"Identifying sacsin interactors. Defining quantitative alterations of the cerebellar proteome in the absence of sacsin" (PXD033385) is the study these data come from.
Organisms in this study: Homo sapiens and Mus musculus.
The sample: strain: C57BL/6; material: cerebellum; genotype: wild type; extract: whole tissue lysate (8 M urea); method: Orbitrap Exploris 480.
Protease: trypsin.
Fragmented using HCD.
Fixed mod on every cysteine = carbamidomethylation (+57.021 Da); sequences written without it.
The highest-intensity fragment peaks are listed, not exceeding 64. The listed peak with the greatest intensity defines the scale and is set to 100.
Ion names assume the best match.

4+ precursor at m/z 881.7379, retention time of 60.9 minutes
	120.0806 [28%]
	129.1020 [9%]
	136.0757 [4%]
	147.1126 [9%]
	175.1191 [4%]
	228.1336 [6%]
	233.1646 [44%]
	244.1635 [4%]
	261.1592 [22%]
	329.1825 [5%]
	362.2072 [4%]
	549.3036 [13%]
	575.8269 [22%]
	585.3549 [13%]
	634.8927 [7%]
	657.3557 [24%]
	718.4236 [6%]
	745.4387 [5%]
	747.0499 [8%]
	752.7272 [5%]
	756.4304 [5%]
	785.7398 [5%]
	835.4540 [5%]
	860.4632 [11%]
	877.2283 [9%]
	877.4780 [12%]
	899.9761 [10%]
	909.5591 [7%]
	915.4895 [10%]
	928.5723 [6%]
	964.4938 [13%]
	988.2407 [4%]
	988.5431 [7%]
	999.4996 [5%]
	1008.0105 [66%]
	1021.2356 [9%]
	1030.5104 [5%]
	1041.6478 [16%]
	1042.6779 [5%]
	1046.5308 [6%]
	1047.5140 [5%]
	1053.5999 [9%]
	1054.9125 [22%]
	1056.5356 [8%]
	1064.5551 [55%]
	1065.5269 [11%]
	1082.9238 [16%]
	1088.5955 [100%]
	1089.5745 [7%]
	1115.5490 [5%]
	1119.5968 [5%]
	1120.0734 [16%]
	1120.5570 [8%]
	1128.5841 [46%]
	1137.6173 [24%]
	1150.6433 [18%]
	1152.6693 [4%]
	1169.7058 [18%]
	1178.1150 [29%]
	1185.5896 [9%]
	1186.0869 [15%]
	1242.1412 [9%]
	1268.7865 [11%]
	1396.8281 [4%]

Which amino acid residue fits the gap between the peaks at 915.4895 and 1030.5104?
For a gap of 115.0209, the match is aspartate (D), with residue mass 115.0269.

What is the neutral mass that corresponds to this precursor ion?
3522.922 Da. Working: subtract the proton mass 1.00728 from the m/z, then multiply by 4.

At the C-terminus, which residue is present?
Arginine, R.

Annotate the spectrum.
y1 +R 175.12, y7 915.49, y8 +D 1030.51, y13++ 835.45, y14++ +E 899.98, y15++ +E 964.49, y16++ +S 1008.01, y17++ +L 1064.56, y18++ +Q 1128.58, y18+++ 752.73, y19++ +V 1178.12, y19+++ 785.74, y20++ +Q 1242.14, y25+++ 1021.24, y26+++ +T 1054.91, y27+++ +T 1088.60, y28+++ +F 1137.62, b2 +LF 261.16, b3 +T 362.21, b6 +TVR 718.42, b9 +PLI 1041.65, b10 +Q 1169.71, b10++ 585.35, b11++ +V 634.89, b12 +Q 1396.83, y16-NH3++ 999.50, y18-NH3++ 1120.07, b10-NH3 1152.67, a2 233.16, parent-H2O++++ 877.23, parent-NH3++++ 877.48, internal QV 228.13, internal QLS 329.18, imm(F) 120.08

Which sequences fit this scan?
* LFTTVRPLIQVQLSEEQIRNKDEEIQQLR (confidence 0.99)

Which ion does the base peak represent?
m/z 1088.5955 is identified as y27+++, representing the last 27 residues (TTVRPLIQVQLSEEQIRNKDEEIQQLR), charge 3+.

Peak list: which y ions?
y1, y7, y8, y13, y14, y15, y16, y17, y18, y19, y20, y25, y26, y27 and y28.

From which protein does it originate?
Unconventional myosin-XVIIIa (Myo18a, Q9JMH9, Mus musculus), residues 1235 to 1263.

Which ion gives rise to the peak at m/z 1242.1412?
The peak at m/z 1242.1412 is assigned to y20++, which represents the last 20 residues (QVQLSEEQIRNKDEEIQQLR), charge 2+.